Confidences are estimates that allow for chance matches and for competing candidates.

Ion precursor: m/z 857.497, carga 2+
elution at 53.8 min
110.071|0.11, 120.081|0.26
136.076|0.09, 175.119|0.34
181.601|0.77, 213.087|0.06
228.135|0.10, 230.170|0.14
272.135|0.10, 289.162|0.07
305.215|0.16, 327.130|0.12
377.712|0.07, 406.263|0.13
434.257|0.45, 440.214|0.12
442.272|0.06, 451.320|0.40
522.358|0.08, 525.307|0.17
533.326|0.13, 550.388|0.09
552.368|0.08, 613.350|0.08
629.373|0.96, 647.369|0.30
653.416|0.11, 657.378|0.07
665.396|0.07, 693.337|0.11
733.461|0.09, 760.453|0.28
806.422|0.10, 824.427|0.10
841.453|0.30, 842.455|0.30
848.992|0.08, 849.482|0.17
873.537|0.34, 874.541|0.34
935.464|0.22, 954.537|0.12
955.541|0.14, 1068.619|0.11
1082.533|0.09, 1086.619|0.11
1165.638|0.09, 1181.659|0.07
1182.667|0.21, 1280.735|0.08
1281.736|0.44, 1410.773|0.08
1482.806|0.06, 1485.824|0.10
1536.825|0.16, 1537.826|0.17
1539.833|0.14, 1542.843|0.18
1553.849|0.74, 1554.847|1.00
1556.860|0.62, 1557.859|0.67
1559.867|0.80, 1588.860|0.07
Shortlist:
1. (+304.21)-EVNLLPDNLLNR: high, 99%
Share of listed intensity explained: 36%
Bond coverage: 8 of 11
Source protein: [Pyruvate dehydrogenase (acetyl-transferring)] kinase isozyme 3, mitochondrial (Pdk3, Q922H2)
Location: 63-74
Protein's organism: Mus musculus
Neutral mass: 1712.979 Da
Peaks accounted for: {"175.12": "y1", "272.14": "y2-17", "289.16": "y2", "305.22": "whole tag", "327.13": "int PDN", "406.26": "a1", "434.26": "b1", "440.21": "int LPDN", "525.31": "y9-18^2", "533.33": "b2", "629.37": "y5", "647.37": "b3", "760.45": "b4", "824.43": "y7-17", "841.45": "y7", "842.46": "y7 iso1", "873.54": "b5", "874.54": "b5 iso1", "954.54": "y8", "955.54": "y8 iso1", "1181.66": "y10", "1280.74": "y11"}

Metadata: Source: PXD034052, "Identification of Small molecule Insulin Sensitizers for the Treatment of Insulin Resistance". Sample source (organism): Mus musculus. Sample details: multiplex: pooled TMTpro-16plex channels of mixed experimental conditions. Peptides were generated by digestion with trypsin. Fragment spectra were generated by HCD and measured on Orbitrap Eclipse.